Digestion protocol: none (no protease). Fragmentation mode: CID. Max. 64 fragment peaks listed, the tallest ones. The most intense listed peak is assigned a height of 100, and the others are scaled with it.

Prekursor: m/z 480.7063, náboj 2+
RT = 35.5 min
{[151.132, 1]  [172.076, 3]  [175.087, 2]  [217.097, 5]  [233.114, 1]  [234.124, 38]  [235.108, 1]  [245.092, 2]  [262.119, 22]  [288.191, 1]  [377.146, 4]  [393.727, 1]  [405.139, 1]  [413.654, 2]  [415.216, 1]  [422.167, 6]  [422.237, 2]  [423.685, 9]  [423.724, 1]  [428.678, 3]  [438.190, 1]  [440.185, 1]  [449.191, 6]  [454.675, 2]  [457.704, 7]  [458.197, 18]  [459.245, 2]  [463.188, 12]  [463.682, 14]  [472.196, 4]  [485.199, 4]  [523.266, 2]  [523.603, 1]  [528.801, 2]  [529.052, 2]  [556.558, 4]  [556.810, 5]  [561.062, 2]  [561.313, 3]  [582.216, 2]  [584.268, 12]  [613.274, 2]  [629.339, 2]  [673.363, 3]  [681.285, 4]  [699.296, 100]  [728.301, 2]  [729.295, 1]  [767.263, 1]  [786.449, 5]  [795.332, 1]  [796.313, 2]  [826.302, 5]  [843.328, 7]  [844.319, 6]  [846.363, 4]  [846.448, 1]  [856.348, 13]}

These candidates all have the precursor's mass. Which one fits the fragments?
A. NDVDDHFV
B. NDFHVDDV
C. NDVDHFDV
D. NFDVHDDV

Best fit: D
Number of matched b and y ions: 4 for A, 9 for B, 6 for C and 12 for D.

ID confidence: high, 99%
Ion assignments: 233.11 = y2; 485.20 = y4; 584.27 = y5; 699.30 = y6; 846.36 = y7; 423.69 = y7^2; 262.12 = b2; 377.15 = b3; 613.27 = b5; 728.30 = b6; 843.33 = b7; 422.17 = b7^2; 681.29 = y6-H2O; 245.09 = b2-NH3; 826.30 = b7-NH3; 413.65 = b7-NH3^2; 234.12 = a2; 472.20 = precursor-NH3^2